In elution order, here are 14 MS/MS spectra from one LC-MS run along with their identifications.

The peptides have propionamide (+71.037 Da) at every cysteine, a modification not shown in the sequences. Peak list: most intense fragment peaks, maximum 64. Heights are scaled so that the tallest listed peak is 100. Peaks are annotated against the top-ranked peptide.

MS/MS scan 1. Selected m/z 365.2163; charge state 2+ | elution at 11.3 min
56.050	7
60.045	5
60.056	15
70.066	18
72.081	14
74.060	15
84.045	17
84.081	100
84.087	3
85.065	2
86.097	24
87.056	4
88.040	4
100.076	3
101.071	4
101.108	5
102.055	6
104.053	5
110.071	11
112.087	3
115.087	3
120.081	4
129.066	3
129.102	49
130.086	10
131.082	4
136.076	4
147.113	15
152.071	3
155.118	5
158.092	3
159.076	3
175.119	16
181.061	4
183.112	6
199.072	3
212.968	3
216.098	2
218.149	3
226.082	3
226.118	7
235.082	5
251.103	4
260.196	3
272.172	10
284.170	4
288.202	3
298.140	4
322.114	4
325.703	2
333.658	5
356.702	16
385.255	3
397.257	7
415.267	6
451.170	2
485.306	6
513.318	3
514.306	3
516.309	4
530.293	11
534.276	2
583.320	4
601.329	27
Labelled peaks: 147.113 y1+, 218.149 y2+, 530.293 y6+, 601.329 y7+, 583.320 b7+, 129.102 y1-H2O+, 130.086 y1-NH3+, 183.112 b2-NH3+, 101.108 a1+, 356.702 precursor-NH3++, 216.098 internal GAS, 60.045 Imm-S, 70.066 Imm-P, 84.081 Imm-K-NH3
ID: KAGASPAK - 95%
Modifications: none
Bond coverage: 4 of 7
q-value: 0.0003
Protein: Protein OS-9 (OS9, Q3MHX6)

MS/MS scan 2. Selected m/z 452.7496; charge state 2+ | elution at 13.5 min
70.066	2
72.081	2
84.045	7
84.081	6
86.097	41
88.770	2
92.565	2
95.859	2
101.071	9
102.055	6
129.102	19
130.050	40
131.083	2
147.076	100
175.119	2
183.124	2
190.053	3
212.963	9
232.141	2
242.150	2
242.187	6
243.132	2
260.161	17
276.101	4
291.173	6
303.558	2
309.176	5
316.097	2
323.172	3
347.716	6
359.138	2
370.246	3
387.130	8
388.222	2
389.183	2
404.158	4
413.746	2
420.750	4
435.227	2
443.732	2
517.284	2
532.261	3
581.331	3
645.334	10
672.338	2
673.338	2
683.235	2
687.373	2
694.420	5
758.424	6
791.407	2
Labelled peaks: 147.076 y1+, 260.161 y2+, 388.222 y4+, 791.407 y7+, 242.187 b2+, 370.246 b3+, 517.284 b4+, 645.334 b6+, 323.172 b6++, 758.424 b7+, 130.050 y1-NH3+, 242.150 y2-H2O+, 243.132 y2-NH3+, 420.750 precursor-CH4SO++, 276.101 internal QM(ox), 389.183 internal M(ox)GAL, 404.158 internal QM(ox)GA, 84.045 Imm-Q-NH3, 84.081 Imm-K-NH3, 86.097 Imm-L/I, 101.071 Imm-Q
ID: LKQM(ox)GALQ - 99%
Modifications: oxidation on M4
Bond coverage: 6 of 7
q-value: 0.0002
Protein: Glutaredoxin-1 (GLRX, P10575)

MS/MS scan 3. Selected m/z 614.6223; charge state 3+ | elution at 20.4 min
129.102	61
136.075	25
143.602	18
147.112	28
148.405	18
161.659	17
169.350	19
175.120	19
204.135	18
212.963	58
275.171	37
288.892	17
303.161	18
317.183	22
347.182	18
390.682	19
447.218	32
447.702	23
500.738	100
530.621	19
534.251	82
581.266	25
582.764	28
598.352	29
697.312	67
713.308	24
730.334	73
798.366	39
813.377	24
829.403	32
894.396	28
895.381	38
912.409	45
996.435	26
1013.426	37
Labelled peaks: 147.112 y1+, 204.135 y2+, 275.171 y3+, 447.218 y5+, 534.251 y6+, 697.312 y7+, 798.366 y8+, 912.409 y9+, 317.183 b3+, 730.334 b7+, 829.403 b8+, 129.102 y1-H2O+, 390.682 y8-H2O++, 894.396 y9-H2O+, 895.381 y9-NH3+, 447.702 y9-H2O++, 996.435 y10-NH3+, 713.308 b7-NH3+, 136.075 Imm-Y
ID: KTSPSDNVTNTYSGDAGK - 99%
Modifications: none
Bond coverage: 11 of 17
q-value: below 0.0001
Protein: Rab3 GTPase-activating protein catalytic subunit (RAB3GAP1, A0A3Q1MFP2)

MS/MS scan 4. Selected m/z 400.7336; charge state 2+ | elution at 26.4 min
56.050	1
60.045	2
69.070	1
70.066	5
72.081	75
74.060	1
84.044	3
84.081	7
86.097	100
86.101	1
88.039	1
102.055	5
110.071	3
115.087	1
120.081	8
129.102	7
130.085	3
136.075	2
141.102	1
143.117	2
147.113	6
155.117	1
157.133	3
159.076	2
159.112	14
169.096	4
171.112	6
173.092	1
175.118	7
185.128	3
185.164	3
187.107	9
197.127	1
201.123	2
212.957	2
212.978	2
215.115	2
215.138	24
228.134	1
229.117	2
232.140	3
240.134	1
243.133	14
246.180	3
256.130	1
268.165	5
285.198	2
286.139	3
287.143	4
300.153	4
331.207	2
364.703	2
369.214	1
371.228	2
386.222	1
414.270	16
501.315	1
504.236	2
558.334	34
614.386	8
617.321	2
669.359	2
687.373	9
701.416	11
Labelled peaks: 175.118 y1+, 232.140 y2+, 331.207 y3+, 501.315 y5+, 558.334 y6+, 687.373 y7+, 243.133 b2+, 300.153 b3+, 215.115 y2-NH3+, 669.359 y7-H2O+, 215.138 a2+, 143.117 internal VA-CO, 171.112 internal VA, 228.134 internal GVA, 286.139 internal EGV, 72.081 Imm-V, 84.044 Imm-E-H2O, 86.097 Imm-L/I, 102.055 Imm-E
ID: IEGVAVGR - 98%
Modifications: none
Bond coverage: 6 of 7
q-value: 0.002
Protein: Uridine diphosphate glucose pyrophosphatase NUDT14 (NUDT14, Q05B60)

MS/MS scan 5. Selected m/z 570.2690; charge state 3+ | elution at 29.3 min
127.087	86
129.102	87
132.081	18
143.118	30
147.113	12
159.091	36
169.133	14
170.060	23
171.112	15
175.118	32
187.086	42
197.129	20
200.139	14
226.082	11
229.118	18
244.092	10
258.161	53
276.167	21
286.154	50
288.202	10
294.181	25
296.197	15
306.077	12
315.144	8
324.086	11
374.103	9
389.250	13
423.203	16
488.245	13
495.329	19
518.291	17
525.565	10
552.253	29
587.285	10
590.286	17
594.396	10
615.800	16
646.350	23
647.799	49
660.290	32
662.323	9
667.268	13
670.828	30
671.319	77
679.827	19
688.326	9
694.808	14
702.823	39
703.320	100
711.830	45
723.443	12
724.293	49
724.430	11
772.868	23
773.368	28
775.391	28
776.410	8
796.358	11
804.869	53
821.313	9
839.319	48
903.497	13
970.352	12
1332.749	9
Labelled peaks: 175.118 y1+, 276.167 y2+, 423.203 y3+, 552.253 y4+, 667.268 y5+, 724.293 y6+, 839.319 y7+, 171.112 b2+, 495.329 b5+, 594.396 b6+, 723.443 b7+, 258.161 y2-H2O+, 488.245 y4-CH4SO+, 821.313 y7-H2O+, 796.358 y14-H2O++, 143.118 a2+, 296.197 internal PVV
ID: VAKPVVEM(ox)DGDEM(ox)TR - 99%
Modifications: oxidation on M8 and oxidation on M13
Bond coverage: 11 of 14
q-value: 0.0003
Protein: Isocitrate dehydrogenase [NADP], mitochondrial (IDH2, Q04467)

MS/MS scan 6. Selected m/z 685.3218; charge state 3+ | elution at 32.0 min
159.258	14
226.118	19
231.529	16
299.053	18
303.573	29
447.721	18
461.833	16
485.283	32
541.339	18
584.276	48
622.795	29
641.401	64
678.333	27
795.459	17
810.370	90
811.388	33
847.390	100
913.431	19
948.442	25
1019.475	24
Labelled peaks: 847.390 y7+, 948.442 y8+, 1019.475 y9+, 622.795 y11++, 584.276 b6+, 810.370 b8+, 226.118 internal PQ
ID: GRPASDPEPQATPCWSGAR - 90%
Modifications: only the fixed ones
Bond coverage: 5 of 18
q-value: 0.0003
Protein: Acetyl-CoA acyltransferase 1 (ACAA1, Q3ZC41)

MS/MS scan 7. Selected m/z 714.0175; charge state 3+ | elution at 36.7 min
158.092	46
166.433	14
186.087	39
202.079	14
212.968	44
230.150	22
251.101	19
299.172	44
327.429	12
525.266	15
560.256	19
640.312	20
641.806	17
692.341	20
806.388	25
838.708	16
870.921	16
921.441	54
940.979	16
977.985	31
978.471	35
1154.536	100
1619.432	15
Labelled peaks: 525.266 y4+, 1154.536 y11+, 692.341 y13++, 806.388 y15++, 870.921 y16++, 921.441 y17++, 977.985 y18++, 186.087 b2+, 299.172 b3+, 158.092 a2+, 230.150 internal TK, 251.101 internal SY
ID: NALTEEVTKPTGSTADQSYK - 90%
Modifications: none
Bond coverage: 7 of 19
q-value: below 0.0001
Protein: Dehydrogenase/reductase 7 (DHRS7, A0AAA9SJP4)

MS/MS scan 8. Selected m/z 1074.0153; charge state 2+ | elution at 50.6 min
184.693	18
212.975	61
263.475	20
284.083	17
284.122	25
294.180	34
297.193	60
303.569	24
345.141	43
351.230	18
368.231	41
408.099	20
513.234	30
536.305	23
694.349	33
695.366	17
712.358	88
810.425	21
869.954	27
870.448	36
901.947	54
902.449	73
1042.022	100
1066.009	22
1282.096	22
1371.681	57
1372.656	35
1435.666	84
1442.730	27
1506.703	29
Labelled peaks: 294.180 y2+, 536.305 y4+, 1435.666 y12+, 1506.703 y13+, 901.947 y16++, 345.141 b3+, 513.234 b5+, 712.358 b7+, 869.954 y16-CH4SO++, 694.349 b7-H2O+, 1042.022 precursor-CH4SO++, 284.122 internal DPA, 297.193 internal PAK, 902.449 y16++ iso1
ID: TQDPAKAPNSPDM(ox)LEIEFK - 90%
Modifications: oxidation on M13
Bond coverage: 6 of 18
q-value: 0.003
Protein: Argininosuccinate synthase (ASS1, P14568)

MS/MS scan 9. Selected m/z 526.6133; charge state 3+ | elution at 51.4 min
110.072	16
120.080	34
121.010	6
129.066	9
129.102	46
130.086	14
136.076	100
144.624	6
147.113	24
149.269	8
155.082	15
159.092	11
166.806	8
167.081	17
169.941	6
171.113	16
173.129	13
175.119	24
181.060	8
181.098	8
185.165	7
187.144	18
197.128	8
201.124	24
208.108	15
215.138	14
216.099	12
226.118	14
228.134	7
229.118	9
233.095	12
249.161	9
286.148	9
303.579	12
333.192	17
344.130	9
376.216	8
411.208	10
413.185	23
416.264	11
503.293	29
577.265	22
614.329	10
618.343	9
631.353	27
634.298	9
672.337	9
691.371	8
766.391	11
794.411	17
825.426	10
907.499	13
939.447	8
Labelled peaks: 175.119 y1+, 416.264 y3+, 503.293 y4+, 631.353 y5+, 794.411 y6+, 907.499 y7+, 228.134 b2+, 286.148 y2-NH3+, 614.329 y5-NH3+, 136.076 Imm-Y
ID: LNTNVELYQSLQR - 99%
Modifications: none
Bond coverage: 7 of 12
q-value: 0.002
Protein: Mitochondrial intermediate peptidase (MIPEP, A0AAA9SQY1)

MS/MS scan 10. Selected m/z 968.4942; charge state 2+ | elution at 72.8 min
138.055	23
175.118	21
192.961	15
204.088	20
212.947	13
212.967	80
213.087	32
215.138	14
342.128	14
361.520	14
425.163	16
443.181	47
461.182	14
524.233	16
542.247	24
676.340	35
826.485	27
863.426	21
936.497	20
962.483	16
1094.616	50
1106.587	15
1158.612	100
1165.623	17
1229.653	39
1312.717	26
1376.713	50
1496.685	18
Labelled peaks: 863.426 y8+, 962.483 y9+, 1158.612 y11+, 1229.653 y12+, 1376.713 y13+, 461.182 b4+, 1094.616 y11-CH4SO+, 1312.717 y13-CH4SO+, 213.087 b2-H2O+, 342.128 b3-H2O+, 443.181 b4-H2O+, 542.247 b5-H2O+
ID: ETETVFAPVVQAGM(ox)EALK - 90%
Modifications: oxidation on M14
Bond coverage: 6 of 17
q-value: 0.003
Protein: SEC24 homolog C, COPII coat complex component (SEC24C, E1BIU0)

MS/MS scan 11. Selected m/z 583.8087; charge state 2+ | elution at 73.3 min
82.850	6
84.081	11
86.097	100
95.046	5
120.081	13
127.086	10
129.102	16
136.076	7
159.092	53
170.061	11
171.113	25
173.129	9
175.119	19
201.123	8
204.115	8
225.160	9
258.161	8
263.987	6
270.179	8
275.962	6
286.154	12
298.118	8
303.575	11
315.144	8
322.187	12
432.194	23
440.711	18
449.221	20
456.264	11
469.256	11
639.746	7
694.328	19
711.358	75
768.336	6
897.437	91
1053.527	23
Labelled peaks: 175.119 y1+, 322.187 y2+, 469.256 y3+, 711.358 y5+, 897.437 y6+, 449.221 y6++, 1053.527 y8+, 171.113 b2+, 270.179 b3+, 456.264 b4+, 694.328 y5-NH3+, 440.711 y6-NH3++, 258.161 internal VW-CO, 286.154 internal VW, 315.144 internal WQ, 86.097 Imm-L/I, 120.081 Imm-F, 159.092 Imm-W
ID: LGVWQNFFR - 99%
Modifications: none
Bond coverage: 7 of 8
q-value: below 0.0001
Protein: Peroxiredoxin-like 2A (PRXL2A, Q3ZBK2)

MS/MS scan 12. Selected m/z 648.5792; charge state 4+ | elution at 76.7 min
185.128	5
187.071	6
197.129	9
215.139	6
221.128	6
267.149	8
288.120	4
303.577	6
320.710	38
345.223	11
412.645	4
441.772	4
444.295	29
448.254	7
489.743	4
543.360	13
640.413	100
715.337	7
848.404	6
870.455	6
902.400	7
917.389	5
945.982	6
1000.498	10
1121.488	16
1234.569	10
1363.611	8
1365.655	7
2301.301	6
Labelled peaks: 345.223 y3+, 444.295 y4+, 543.360 y5+, 640.413 y6+, 320.710 y6++, 441.772 y8++, 715.337 b6+, 917.389 b8+, 1121.488 b10+, 1234.569 b11+, 1363.611 b12+, 221.128 a2+, 187.071 internal GE, 197.129 internal PV, 288.120 internal TGE
ID: TFSHELSDFGLESTTGEIPVVAVR - 90%
Modifications: none
Bond coverage: 10 of 23
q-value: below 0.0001
Protein: Protein disulfide-isomerase A3 (PDIA3, P38657)

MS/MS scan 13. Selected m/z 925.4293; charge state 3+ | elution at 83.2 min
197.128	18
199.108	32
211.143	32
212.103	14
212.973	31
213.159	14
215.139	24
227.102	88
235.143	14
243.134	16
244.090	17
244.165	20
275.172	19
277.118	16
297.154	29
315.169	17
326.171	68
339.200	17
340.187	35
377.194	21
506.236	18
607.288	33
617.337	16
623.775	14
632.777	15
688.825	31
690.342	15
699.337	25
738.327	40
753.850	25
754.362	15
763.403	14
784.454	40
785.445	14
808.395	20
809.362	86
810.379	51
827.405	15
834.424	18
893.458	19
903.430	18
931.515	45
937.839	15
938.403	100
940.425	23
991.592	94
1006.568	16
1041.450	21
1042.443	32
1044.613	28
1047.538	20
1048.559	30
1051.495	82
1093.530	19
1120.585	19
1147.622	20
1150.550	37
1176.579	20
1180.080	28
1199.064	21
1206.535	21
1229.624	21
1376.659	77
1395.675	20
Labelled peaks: 377.194 y3+, 506.236 y4+, 607.288 y5+, 738.327 y6+, 809.362 y7+, 938.403 y8+, 1051.495 y9+, 1150.550 y10+, 1376.659 y12+, 688.825 y12++, 1041.450 b9-H2O+, 235.143 a2+, 326.171 internal PEV, 340.187 internal PLE
ID: VYMDYNATTPLEPEVIEAMTEAMR - 90%
Modifications: none
Bond coverage: 9 of 23
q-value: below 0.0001
Protein: Selenocysteine lyase (SCLY, A2VDS1)

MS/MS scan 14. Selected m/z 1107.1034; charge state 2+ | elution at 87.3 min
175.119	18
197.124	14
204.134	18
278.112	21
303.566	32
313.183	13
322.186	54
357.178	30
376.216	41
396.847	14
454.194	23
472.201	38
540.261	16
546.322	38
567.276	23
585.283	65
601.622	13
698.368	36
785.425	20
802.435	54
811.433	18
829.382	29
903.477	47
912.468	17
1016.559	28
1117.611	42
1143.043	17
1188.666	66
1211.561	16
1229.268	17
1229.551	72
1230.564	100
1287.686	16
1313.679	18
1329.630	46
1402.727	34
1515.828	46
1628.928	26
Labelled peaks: 204.134 y2+, 376.216 y4+, 546.322 y6+, 802.435 y9+, 903.477 y10+, 1016.559 y11+, 1117.611 y12+, 1188.666 y13+, 1402.727 y15+, 1515.828 y16+, 1628.928 y17+, 357.178 b4+, 472.201 b5+, 585.283 b6+, 698.368 b7+, 454.194 b5-H2O+, 567.276 b6-H2O+
ID: DLGADIILDVATLTGAQGIATGK - 99%
Modifications: none
Bond coverage: 13 of 22
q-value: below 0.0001
Protein: Probable aminopeptidase NPEPL1 (NPEPL1, A0AAF6DME4)

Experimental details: Source species: Bos taurus. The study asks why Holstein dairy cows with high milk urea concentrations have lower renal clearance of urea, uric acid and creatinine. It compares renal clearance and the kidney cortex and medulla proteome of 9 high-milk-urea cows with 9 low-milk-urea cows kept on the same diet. Experimental condition: strain: German Holstein; material: kidney cortex and medulla; medium: total mixed ration, 15% crude protein. Proteolytic enzyme: trypsin. Instrument: Q Exactive HF.